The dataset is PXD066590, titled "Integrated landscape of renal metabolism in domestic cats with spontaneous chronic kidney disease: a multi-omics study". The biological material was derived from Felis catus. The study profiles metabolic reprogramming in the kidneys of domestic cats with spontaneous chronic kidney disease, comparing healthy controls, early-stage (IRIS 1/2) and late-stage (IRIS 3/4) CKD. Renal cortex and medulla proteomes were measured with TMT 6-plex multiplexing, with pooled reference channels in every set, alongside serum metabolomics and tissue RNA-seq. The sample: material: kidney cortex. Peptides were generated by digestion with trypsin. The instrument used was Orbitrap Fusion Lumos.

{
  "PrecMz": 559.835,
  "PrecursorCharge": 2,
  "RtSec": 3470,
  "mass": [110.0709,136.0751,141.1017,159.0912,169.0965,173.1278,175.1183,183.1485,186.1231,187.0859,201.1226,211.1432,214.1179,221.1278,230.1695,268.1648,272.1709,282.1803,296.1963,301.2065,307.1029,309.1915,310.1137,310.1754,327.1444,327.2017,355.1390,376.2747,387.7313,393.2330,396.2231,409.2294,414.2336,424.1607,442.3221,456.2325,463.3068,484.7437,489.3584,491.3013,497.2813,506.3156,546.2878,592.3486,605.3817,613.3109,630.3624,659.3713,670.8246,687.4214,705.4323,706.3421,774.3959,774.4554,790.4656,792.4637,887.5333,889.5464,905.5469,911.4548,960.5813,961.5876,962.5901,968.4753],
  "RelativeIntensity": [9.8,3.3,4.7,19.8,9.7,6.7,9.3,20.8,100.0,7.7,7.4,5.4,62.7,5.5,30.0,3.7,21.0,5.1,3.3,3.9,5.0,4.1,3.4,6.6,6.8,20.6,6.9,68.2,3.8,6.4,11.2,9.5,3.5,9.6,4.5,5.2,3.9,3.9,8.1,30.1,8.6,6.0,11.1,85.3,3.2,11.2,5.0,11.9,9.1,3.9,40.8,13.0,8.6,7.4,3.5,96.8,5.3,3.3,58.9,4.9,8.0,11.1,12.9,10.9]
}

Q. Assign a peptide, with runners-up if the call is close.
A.
#1 NVLSLTDK(tmt) (confident, 99%)

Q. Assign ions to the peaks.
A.
y1	376.2747
y2	491.3013
y3	592.3486
y4	705.4323
y5	792.4637
y6	905.5469
b2	214.1179
b3	327.2017
b4	414.2336
y4-18	687.4214
y5-18	774.4554
y5-18^2+	387.7313
y6-18	887.5333
b3-18	309.1915
b3-17	310.1754
b4-18	396.2231
a2	186.1231
int LS-28	173.1278
int LS	201.1226
cleaved tag	230.1695

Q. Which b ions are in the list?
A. b2, b3 and b4.

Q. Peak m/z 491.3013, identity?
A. m/z 491.3013 is assigned as y2, that is, the last 2 residues (DK), charge 1+.

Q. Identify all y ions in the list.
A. y1, y2, y3, y4, y5 and y6.

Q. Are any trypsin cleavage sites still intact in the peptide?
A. It has none.